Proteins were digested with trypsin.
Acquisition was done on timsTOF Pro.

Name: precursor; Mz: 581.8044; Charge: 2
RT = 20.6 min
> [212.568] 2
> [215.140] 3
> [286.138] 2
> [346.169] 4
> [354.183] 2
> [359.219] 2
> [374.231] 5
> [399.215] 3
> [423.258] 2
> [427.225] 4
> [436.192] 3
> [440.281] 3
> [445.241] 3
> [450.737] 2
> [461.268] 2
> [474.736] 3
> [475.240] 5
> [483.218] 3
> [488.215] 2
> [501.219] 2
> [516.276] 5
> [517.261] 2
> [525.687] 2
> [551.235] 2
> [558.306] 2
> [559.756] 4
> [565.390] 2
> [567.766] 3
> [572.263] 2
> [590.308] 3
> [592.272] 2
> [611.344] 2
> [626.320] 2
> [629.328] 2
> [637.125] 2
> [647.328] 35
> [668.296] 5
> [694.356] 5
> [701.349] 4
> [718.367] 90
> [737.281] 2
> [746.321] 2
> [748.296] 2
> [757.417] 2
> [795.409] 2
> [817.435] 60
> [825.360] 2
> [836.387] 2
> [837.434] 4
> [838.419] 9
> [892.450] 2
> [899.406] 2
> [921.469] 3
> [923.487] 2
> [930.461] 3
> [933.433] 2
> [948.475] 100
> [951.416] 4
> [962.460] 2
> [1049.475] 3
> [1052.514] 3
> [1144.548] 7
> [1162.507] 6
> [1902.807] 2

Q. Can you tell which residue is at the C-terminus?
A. Lysine (K)

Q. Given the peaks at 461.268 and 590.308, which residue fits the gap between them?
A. Measured gap 129.040 versus residue mass 129.043: a match to glutamate (E).

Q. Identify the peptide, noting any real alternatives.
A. {"TIMVAGESGLGK": "confident"}

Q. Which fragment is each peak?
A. b2+ at 215.140; y4+ at 374.231; b4+ at 445.241; y5+ at 461.268; y10++ at 474.736; b5+ at 516.276; y6+ at 590.308; y7-H2O+ at 629.328; y7+ at 647.328; y8-NH3+ at 701.349; y8+ at 718.367; y9+ at 817.435; y10-H2O+ at 930.461; y10+ at 948.475

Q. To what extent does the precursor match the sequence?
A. The expected m/z is 581.8105, making the error -10.4 ppm.

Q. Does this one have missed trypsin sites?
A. Zero.